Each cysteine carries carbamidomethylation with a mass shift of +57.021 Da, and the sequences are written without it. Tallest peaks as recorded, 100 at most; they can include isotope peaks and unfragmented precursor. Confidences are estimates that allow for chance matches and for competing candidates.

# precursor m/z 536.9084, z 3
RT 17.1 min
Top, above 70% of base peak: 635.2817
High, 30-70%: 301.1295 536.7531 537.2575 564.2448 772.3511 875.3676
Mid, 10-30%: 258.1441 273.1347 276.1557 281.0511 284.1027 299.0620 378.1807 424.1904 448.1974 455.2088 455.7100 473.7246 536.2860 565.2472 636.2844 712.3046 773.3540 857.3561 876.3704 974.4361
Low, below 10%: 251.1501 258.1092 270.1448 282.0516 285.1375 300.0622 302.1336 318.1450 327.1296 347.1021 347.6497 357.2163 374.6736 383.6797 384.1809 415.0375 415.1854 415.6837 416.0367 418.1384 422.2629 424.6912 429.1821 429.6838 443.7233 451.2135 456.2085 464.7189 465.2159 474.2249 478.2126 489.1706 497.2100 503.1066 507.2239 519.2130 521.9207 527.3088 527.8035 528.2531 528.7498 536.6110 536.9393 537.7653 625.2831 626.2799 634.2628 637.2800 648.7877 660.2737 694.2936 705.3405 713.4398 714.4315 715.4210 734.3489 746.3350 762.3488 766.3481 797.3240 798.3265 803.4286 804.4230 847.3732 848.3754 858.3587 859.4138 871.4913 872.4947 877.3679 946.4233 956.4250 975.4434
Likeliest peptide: GGTPHFDYVAGECAK (0.99)
Elemental formula: C70H101N19O23S
Precursor mass error: -0.3 ppm
Explained intensity: 38%
Backbone bonds with an ion: 7 of 14
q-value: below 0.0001
Source protein: 6,7-dimethyl-8-ribityllumazine synthase (ribH, Q1D349)
Species: Myxococcus xanthus
Neutral mass: 1607.703 Da
Fragment annotation:
y6: 635.2817
y5: 564.2448
b8: 875.3676
y6 isotope: 636.2844
b8 isotope: 876.3704
b8-H2O: 857.3561
y3: 378.1807
y5 isotope: 565.2472
b9: 974.4361
b7: 712.3046
a8: 847.3732
y6++: 318.1450
y4: 507.2239
b8-H2O isotope: 858.3587
y7: 734.3489
b7-H2O: 694.2936
b9 isotope: 975.4434
b8-H2O++: 429.1821
internal GEC: 347.1021
internal AGEC: 418.1384
a8 isotope: 848.3754
b9-H2O: 956.4250
b7-H2O++: 347.6497
internal PHFDY: 660.2737
internal AGE: 258.1092
b8 2nd isotope: 877.3679
y11++: 648.7877
b8-H2O++ isotope: 429.6838
Another precursor seems to contribute: YHFFSDEK/2 at m/z 536.74, with y2 276.1557, b2 301.1295, b3 448.1974, y4 478.2126, y5 625.2831, y6 772.3511, b6 797.3240

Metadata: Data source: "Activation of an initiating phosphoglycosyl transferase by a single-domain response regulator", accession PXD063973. The biological source of the sample is Myxococcus xanthus DK 1622. The sample: strain: DK1622 background; material: cells. The enzyme used for digestion was trypsin. Spectra from Orbitrap Exploris 480, fragmentation method HCD.